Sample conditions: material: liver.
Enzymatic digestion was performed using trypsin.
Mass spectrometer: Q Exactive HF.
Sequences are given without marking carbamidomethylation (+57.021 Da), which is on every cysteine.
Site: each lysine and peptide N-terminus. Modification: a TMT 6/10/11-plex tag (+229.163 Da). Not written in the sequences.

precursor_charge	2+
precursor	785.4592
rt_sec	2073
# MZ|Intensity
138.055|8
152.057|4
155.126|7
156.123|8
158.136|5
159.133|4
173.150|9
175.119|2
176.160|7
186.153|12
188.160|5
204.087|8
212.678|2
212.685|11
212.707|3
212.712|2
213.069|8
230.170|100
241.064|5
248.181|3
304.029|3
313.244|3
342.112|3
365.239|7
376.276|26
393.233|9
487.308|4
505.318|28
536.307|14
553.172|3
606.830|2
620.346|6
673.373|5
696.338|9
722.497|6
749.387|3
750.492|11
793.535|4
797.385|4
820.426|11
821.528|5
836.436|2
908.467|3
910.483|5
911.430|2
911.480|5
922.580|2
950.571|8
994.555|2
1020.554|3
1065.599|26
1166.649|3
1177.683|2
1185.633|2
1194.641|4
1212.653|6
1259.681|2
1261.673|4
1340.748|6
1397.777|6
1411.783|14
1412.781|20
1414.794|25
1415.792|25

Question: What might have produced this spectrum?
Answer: YKAEDEK, probability 0.99

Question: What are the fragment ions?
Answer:
- y1, 376.276
- y2, 505.318
- y3, 620.346
- y4, 749.387
- y5, 820.426
- y6, 1177.683
- b1, 393.233
- b2, 750.492
- b3, 821.528
- b4, 950.571
- b5, 1065.599
- b6, 1194.641
- y2-H2O, 487.308
- a1, 365.239
- a2, 722.497
- a3, 793.535
- a4, 922.580
- a6, 1166.649
- int(KAED), 673.373
- tag ion, 230.170

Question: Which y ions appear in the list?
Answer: y1, y2, y3, y4, y5 and y6.